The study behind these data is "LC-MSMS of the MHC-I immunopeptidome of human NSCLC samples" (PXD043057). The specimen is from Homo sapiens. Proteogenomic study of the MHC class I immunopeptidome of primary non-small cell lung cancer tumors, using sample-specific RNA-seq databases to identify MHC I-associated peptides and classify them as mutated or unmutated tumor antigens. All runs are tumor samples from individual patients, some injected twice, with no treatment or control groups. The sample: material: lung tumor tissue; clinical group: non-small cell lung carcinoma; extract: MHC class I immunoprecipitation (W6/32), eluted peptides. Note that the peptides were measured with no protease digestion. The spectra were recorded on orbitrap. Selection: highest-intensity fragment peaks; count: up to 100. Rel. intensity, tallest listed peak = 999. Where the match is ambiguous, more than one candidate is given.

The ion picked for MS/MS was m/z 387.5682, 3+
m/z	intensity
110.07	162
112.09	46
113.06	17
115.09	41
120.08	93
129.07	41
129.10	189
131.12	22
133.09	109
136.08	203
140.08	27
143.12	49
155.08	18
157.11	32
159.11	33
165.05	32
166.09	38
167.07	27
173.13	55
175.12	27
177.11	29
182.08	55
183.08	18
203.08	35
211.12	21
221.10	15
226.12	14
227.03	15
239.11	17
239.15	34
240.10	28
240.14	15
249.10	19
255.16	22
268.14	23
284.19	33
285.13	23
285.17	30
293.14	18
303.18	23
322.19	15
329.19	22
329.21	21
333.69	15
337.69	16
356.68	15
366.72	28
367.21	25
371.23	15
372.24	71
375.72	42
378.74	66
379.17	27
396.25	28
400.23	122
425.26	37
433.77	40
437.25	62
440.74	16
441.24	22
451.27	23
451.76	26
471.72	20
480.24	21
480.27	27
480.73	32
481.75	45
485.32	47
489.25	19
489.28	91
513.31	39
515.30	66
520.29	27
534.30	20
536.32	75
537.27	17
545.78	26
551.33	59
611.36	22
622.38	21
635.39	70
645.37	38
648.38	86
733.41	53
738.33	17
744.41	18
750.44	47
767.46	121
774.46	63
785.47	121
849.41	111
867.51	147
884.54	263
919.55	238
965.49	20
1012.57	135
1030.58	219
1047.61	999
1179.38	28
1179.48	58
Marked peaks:
ion	m/z
y8	1047.61
y7	919.55
y8-NH3	1030.58
Y immonium	136.08
y4	536.32
y5	635.39
y6-NH3	774.46
y3	437.25
y1	182.08
R-NH3 immonium	112.09
y6^2	396.25
y7-NH3^2	451.76
Possible sequences:
1. IQQRVVRVY [high, 99%]
Mods: none
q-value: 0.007
From protein: Transmembrane protein 161A (TMEM161A, Q9NX61)
Species: Homo sapiens
Residues whose order the peaks leave open: R7-V8